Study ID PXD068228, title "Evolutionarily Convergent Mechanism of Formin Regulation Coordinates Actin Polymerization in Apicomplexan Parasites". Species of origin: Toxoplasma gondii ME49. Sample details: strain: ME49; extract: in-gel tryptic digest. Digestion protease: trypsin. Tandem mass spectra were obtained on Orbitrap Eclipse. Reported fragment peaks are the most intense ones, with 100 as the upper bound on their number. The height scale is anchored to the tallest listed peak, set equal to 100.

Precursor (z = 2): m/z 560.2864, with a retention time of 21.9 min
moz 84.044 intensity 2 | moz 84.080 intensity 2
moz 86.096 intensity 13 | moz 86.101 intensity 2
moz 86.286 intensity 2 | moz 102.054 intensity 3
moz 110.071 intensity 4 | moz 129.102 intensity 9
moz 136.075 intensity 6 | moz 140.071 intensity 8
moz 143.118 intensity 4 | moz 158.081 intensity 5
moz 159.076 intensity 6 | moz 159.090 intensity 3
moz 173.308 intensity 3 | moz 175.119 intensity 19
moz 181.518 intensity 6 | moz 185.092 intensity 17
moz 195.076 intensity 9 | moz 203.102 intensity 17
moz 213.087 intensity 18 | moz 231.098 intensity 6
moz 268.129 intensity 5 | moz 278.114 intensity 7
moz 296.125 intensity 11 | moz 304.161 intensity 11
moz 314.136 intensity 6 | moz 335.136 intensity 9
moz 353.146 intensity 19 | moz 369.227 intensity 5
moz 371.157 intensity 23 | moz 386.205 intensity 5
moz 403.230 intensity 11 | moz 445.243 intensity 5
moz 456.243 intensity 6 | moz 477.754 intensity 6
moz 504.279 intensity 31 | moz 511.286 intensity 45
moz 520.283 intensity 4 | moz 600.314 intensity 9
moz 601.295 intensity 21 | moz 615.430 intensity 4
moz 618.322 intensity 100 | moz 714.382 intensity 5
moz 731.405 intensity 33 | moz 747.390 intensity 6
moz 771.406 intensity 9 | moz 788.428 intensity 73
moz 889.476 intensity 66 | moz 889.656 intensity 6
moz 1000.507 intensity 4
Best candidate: ETTGLNTVER
Match probability: 99%
Other possibilities: none close
Mods: none
Molecular formula: C45H78N14O19
Protein's organism: Toxoplasma gondii
Order not shown by the fragments: E1-T2
Fragment assignments: 175.12 is y1, 304.16 is y2, 403.23 is y3, 504.28 is y4, 618.32 is y5, 731.41 is y6, 788.43 is y7, 889.48 is y8, 445.24 is y8 2+, 231.10 is b2, 386.21 is y3-NH3, 600.31 is y5-H2O, 601.30 is y5-NH3, 714.38 is y6-NH3, 771.41 is y7-NH3, 213.09 is b2-H2O, 314.14 is b3-H2O, 371.16 is b4-H2O, 102.05 is a1, 203.10 is a2, 159.08 is int TG, 84.04 is imm(E-H2O), 86.10 is imm(L/I)